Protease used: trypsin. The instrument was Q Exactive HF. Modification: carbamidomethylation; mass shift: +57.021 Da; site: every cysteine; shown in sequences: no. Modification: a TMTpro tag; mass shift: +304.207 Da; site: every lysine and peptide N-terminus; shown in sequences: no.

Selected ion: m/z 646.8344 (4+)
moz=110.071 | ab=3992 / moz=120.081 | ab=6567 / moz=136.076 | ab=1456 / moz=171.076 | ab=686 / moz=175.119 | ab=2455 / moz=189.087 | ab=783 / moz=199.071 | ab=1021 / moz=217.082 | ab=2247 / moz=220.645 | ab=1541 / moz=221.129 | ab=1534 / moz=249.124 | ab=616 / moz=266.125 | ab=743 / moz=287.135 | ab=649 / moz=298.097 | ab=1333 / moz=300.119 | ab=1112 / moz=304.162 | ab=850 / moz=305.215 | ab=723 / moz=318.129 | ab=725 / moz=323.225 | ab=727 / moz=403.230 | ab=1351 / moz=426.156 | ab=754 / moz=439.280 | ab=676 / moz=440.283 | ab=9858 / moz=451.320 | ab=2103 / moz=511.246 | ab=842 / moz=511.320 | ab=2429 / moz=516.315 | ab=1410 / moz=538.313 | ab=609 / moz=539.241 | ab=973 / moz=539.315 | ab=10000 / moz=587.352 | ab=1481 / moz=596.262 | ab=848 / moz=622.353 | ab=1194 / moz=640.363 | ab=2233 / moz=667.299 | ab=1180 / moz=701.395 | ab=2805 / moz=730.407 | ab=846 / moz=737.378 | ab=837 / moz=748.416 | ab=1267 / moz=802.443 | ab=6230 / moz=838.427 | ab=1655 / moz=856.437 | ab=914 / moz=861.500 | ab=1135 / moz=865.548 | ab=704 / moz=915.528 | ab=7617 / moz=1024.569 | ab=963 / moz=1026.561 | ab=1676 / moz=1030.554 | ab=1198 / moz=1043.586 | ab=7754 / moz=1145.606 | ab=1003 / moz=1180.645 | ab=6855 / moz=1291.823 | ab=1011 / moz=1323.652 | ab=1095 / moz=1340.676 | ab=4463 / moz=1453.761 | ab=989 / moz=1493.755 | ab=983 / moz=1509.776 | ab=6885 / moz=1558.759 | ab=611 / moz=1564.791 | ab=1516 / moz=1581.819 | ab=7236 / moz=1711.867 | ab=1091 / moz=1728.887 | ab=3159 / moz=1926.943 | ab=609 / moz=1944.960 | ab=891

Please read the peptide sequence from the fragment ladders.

Neutral mass 2583.308 Da (precursor m/z 646.8344, 4+).

y series read C-terminus first; origin at water plus a proton (19.018):
y1 175.119: +156.101 = R
y2 304.162: +129.043 = E
y3 403.230: +99.068 = V
y4 516.315: +113.085 = L/I
y5 587.352: +71.037 = A
y6 701.395: +114.043 = N
y7 802.443: +101.048 = T
y8 915.528: +113.085 = L/I
y9 1043.586: +128.058 = Q
y10 1180.645: +137.059 = H
y11 1340.676: +160.031 = C(+57.02)
y12 1453.761: +113.085 = L/I
y? 1581.819: +128.058 = a gap (could be Q, or A + G, in either order)
y? 1728.887: +147.068 = F
y? 1944.960: +216.073 = a gap (could be D + T, or E + S, in either order)
Gap from the last y ion to MH+: 639.36 = an unassigned stretch

b ladder, starting at 1.007 for a proton, read from the N-terminus:
b2 539.315: +538.308 = a gap (could be A + Y, or F + S, or H + P, after taking off the terminal +304.21, in either order)
b3 640.363: +101.048 = T
b5 856.437: +216.074 = a gap (could be D + T, or E + S, in either order)

Putting the steps together: (538.308 Da)T(216.074 Da)F(128.058 Da)LCHQLTNALVER. This is not a full sequence. Leu and Ile weigh the same, so both are written L.

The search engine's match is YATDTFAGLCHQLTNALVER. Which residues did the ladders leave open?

538.308 Da is [+304.2071]-YA, whose residues add up to 538.308.
216.074 Da is DT, whose residues add up to 216.075.
128.058 Da is AG, whose residues add up to 128.059.
The whole peptide comes to 2583.308 Da, against 2583.308 measured.

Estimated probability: 0.99
Peak identities: 110.071 immonium H, 120.081 immonium F, 136.076 immonium Y, 175.119 y1, 189.087 int(TD-CO), 199.071 int(TD-H2O), 217.082 int(TD), 221.129 int(TF-CO), 249.124 int(TF), 266.125 int(HQ), 287.135 y2-NH3, 298.097 int(CH), 300.119 int(TDT-H2O), 304.162 y2, 305.215 cleaved tag, 318.129 int(TDT), 403.230 y3, 426.156 int(CHQ), 440.283 a1, 511.320 a2, 516.315 y4, 539.241 int(LCHQ), 539.315 b2, 587.352 y5, 622.353 b3-H2O, 640.363 b3, 701.395 y6, 737.378 b4-H2O, 802.443 y7, 838.427 b5-H2O, 856.437 b5, 915.528 y8, 1026.561 y9-NH3, 1043.586 y9, 1180.645 y10, 1323.652 y11-NH3, 1340.676 y11, 1453.761 y12, 1493.755 y13-NH3, 1564.791 y14-NH3, 1581.819 y14, 1711.867 y15-NH3, 1728.887 y15, 1926.943 y17-H2O, 1944.960 y17